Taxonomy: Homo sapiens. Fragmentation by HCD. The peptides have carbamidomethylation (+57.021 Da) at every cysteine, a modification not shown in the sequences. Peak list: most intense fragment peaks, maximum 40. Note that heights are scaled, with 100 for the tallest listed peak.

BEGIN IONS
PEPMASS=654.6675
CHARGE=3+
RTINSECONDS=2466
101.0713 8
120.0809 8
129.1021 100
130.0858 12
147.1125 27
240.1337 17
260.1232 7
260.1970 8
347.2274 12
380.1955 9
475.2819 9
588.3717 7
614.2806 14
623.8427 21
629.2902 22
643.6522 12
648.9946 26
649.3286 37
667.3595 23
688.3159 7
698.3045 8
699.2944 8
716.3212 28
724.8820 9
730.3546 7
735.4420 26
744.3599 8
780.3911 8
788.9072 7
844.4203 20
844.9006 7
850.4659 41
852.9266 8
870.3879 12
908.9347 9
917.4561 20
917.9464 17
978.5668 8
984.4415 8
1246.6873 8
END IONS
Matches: {"KEQQDSPGNKDFLQSLK": 0.99}
Calculated mass: 1960.9854 Da
Backbone bonds with an ion: 15 of 16
Peak annotations: 101.0713 [Q immonium], 120.0809 [F immonium], 129.1021 [y(1)-H2O], 130.0858 [y(1)-NH3], 147.1125 [y(1)], 240.1337 [b(2)-H2O], 260.1970 [y(2)], 347.2274 [y(3)], 475.2819 [y(4)], 588.3717 [y(5)], 614.2806 [b(11)^2+], 623.8427 [y(11)^2+], 629.2902 [b(5)], 648.9946 [prec-NH3^3+], 649.3286 [prec-NH3^3+ iso1], 667.3595 [y(12)^2+], 698.3045 [b(6)-H2O], 699.2944 [b(6)-NH3], 716.3212 [b(6)], 724.8820 [y(13)^2+], 735.4420 [y(6)], 744.3599 [b(13)^2+], 780.3911 [y(14)-NH3^2+], 788.9072 [y(14)^2+], 844.4203 [y(15)-NH3^2+], 850.4659 [y(7)], 852.9266 [y(15)^2+], 870.3879 [b(8)], 908.9347 [y(16)-NH3^2+], 917.4561 [y(16)^2+], 978.5668 [y(8)], 984.4415 [b(9)], 1246.6873 [y(11)]